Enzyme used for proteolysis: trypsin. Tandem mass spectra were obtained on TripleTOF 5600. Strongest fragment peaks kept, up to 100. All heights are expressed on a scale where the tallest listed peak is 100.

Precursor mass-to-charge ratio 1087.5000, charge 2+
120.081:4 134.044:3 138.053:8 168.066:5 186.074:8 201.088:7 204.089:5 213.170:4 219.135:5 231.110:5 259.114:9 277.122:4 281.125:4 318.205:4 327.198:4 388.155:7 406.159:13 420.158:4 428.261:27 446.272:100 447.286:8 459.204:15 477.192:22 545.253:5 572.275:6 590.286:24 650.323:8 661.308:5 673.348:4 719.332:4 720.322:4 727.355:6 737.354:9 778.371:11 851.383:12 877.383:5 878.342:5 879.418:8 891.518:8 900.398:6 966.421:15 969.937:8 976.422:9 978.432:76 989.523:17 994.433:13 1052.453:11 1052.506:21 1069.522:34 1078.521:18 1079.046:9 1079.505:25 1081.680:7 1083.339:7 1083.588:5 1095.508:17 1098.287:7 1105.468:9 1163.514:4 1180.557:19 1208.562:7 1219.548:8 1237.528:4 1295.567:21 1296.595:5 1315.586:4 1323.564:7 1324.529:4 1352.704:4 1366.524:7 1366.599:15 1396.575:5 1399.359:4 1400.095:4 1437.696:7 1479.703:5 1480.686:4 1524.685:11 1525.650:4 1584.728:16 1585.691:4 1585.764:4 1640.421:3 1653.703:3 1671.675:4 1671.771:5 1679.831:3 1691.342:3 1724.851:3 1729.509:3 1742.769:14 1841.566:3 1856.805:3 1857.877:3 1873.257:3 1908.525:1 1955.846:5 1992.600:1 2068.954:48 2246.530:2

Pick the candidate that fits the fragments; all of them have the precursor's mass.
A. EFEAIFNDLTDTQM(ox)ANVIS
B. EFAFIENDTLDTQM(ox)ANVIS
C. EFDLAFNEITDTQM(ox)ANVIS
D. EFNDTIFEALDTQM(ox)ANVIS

Best fit: A
b and y ions with a match: 24 for A, 18 for B, 18 for C and 15 for D.

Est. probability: 99%
Assigned peaks: 120.081 is immonium F; 219.135 is y2; 277.122 is b2; 318.205 is y3; 388.155 is b3-H2O; 406.159 is b3; 477.192 is b4; 572.275 is b5-H2O; 590.286 is b5; 650.323 is y6; 719.332 is b6-H2O; 737.354 is b6; 778.371 is y7; 851.383 is b7; 879.418 is y8; 966.421 is b8; 976.422 is y9-H2O; 994.433 is y9; 1079.505 is b9; 1095.508 is y10; 1163.514 is b10-NH3; 1180.557 is b10; 1208.562 is y11; 1295.567 is b11; 1524.685 is b13; 1584.728 is y14; 1653.703 is b14-H2O; 1742.769 is b15; 1856.805 is b16; 1955.846 is b17; 2068.954 is b18